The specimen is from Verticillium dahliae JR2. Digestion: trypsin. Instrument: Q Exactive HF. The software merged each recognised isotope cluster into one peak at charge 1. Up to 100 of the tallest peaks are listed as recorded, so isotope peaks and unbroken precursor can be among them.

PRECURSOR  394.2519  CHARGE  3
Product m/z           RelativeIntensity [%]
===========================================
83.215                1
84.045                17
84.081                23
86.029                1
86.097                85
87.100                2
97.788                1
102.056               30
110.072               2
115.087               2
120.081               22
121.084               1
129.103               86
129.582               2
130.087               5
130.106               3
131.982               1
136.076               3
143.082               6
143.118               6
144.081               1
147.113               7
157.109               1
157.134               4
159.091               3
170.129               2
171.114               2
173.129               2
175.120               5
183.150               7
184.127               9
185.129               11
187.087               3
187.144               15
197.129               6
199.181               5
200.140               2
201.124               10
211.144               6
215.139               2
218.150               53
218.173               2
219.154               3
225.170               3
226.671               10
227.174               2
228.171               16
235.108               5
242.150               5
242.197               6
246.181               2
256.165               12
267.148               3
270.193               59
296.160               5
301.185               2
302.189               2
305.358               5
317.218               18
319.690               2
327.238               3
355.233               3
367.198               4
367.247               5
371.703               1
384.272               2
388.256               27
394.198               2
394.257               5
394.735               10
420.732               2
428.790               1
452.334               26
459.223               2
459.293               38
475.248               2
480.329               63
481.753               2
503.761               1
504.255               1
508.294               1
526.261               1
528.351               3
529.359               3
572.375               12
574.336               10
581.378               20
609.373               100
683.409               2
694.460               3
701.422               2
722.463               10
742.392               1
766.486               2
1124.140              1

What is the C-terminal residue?
Residue: alanine (A).

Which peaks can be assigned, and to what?
y2 218.15
y3 317.22
y4 388.26
y5 459.29
y6 572.38
y7 701.42
b2 270.19
b3 367.25
b3^2 184.13
b4 480.33
b5 609.37
b6 722.46
y2-H2O 200.14
y2-NH3 201.12
y7-H2O 683.41
b3-H2O^2 175.12
a2 242.20
a4 452.33
a5 581.38
a6 694.46
internal-AA-CO 115.09
internal-AA 143.08
internal-AV-CO 143.12
internal-IA-CO 157.13
internal-AV 171.11
internal-LP-CO 183.15
internal-IA 185.13
internal-LP 211.14
internal-VK 228.17
internal-AAV 242.15
internal-IAA 256.17
internal-IAAV 355.23
imm(E-H2O) 84.05
imm(K-NH3) 84.08
imm(L/I) 86.10
imm(E) 102.06
imm(L/I) iso1 87.10
y2 iso1 219.15

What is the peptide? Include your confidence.
RLPIEIAAVKA (prob. 99%)

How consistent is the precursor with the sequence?
theoretical_mz=394.2519; error=-0.1 ppm.

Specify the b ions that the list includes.
b2, b3, b4, b5 and b6.